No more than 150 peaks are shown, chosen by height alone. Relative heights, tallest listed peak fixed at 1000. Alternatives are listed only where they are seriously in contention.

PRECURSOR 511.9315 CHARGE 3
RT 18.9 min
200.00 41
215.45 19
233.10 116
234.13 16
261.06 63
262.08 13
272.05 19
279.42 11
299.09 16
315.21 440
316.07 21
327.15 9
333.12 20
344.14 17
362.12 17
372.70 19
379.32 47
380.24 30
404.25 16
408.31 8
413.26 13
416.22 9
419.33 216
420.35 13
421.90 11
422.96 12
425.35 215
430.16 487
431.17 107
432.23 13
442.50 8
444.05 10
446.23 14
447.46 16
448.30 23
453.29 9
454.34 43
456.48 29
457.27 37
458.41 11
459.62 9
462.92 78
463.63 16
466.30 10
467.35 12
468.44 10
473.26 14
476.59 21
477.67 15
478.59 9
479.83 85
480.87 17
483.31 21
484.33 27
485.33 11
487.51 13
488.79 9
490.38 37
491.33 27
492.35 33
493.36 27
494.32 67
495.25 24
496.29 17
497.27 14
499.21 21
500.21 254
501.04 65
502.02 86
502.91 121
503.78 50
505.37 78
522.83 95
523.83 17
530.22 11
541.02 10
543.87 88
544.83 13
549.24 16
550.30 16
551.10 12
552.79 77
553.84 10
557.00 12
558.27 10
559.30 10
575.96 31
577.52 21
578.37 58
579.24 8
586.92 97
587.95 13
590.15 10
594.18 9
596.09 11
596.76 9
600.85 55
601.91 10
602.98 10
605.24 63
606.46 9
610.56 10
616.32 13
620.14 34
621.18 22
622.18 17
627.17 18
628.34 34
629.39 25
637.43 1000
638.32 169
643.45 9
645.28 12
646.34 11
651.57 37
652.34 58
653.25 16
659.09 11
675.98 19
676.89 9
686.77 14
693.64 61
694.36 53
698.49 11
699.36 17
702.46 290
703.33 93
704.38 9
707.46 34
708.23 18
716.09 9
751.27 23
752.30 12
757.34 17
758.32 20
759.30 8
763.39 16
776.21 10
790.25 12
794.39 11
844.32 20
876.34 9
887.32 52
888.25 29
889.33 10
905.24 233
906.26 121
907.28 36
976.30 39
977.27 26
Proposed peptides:
1. FLTQHYDAKPTGR (prob. 98%)
Monoisotopic mass: 1532.7736 Da | Matched intensity: 45% | Bond coverage: 5 of 12 | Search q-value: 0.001 | From protein: Angiogenin-3 (Ang3, P97802) | Protein's organism: Mus musculus | Observed mass: 1532.773 Da | Order taken from the database: F1-L2, H5-D7, A8-K9, P10-R13
Peak identities:
233.10: a2
261.06: b2
315.21: y6^2+
425.35: y11^3+
430.16: y4
431.17: y4 13C
479.83: b8-H2O^2+
490.38: b4
522.83: y9^2+
543.87: b9-H2O^2+
552.79: b9^2+
586.92: y10^2+
637.43: y11^2+
905.24: b7
906.26: b7 13C

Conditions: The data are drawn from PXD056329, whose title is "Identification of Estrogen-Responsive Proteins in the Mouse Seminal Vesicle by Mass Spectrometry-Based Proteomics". Origin (species): Mus musculus. Sample details: strain: CD-1; material: seminal vesicle; health: orchidectomized; treatment: vehicle (corn oil); time: 5 days daily injection, 24 h after last dose. Peptides were generated by digestion with trypsin. Spectra were acquired on LTQ Orbitrap Velos. Fragments were measured at unit resolution, so match them within 0.5 m/z.